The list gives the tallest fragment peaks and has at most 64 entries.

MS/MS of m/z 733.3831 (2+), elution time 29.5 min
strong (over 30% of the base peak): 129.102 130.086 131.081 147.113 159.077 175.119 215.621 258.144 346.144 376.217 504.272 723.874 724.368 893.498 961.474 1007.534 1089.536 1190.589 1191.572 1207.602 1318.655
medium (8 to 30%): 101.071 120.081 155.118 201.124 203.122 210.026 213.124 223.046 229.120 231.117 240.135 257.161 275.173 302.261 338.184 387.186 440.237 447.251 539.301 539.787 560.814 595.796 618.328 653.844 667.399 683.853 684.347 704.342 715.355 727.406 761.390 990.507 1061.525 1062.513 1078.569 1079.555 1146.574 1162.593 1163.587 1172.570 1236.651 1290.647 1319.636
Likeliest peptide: VMDINPEKVHQR, 99%
PTMs: none
Formula: C62H104N20O19S
Backbone bonds with an ion: 10 of 11
Protein match: fructose-bisphosphatase (FBP, D8LLS2)
Species: Ectocarpus siliculosus
Neutral mass: 1464.752 Da
Explained peaks:
346.144,b3
893.498,y7
1007.534,y8
175.119,y1
504.272,y8^2
618.328,y10^2
101.071,Q immonium
990.507,y8-NH3
203.122,a2
447.251,y7^2
440.237,y3
231.117,b2
560.814,y9^2
1163.587,b10
667.399,y5
683.853,y11^2
539.301,y4

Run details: The sample derives from Ectocarpus siliculosus. The proteins were cleaved with trypsin. The fragmentation method was HCD, and the measurements were made on Q Exactive HF-X.